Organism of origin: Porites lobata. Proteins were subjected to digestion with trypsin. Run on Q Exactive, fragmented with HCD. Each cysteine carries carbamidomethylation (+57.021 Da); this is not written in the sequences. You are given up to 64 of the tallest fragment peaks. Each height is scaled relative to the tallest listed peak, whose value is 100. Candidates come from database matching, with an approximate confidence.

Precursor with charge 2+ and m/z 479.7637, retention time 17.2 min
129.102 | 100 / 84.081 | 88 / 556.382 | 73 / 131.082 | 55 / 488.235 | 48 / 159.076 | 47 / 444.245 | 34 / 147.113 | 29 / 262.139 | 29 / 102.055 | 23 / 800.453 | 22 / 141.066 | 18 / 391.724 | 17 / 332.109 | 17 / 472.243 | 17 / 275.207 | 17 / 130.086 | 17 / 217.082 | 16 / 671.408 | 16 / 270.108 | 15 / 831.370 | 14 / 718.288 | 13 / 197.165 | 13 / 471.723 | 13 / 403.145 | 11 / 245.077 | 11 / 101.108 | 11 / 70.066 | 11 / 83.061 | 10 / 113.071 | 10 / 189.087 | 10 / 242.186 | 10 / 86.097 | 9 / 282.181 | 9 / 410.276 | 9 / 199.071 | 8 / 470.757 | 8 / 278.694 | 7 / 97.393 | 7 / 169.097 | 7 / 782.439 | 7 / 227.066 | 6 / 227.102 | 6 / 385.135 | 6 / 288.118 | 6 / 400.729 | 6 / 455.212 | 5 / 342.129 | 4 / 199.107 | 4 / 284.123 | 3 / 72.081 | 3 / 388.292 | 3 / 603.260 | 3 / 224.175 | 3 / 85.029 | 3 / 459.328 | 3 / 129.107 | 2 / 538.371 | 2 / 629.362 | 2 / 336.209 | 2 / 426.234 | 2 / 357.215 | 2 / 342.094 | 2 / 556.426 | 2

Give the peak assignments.
147.113 is y1 +K | 275.207 is y2 +K | 388.292 is y3 +L | 459.328 is y4 +A | 556.382 is y5 +P | 278.694 is y5++ | 671.408 is y6 +D | 336.209 is y6++ | 800.453 is y7 +E | 400.729 is y7++ | 444.245 is y8++ +S | 159.076 is b2 +AS | 288.118 is b3 +E | 403.145 is b4 +D | 129.102 is y1-H2O | 130.086 is y1-NH3 | 782.439 is y7-H2O | 391.724 is y7-H2O++ | 141.066 is b2-H2O | 270.108 is b3-H2O | 385.135 is b4-H2O | 131.082 is a2 | 470.757 is parent-H2O++ | 169.097 is internal PA | 189.087 is internal SE-CO | 199.071 is internal SE-H2O | 217.082 is internal SE | 227.066 is internal ED-H2O | 245.077 is internal ED | 282.181 is internal PAL | 284.123 is internal DPA | 332.109 is internal SED | 342.129 is internal EDP | 410.276 is internal PALK | 70.066 is Imm-P | 84.081 is Imm-K-NH3 | 86.097 is Imm-L/I | 101.108 is Imm-K | 102.055 is Imm-E

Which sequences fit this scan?
ASEDPALKK
Estimated confidence: near certain, 99%
Probable second peptide in the scan: KIDDPEDK (2+), giving 242.186 is b2 | 262.139 is y2 | 357.215 is b3 | 472.243 is b4 | 488.235 is y4 | 603.260 is y5 | 718.288 is y6 | 831.370 is y7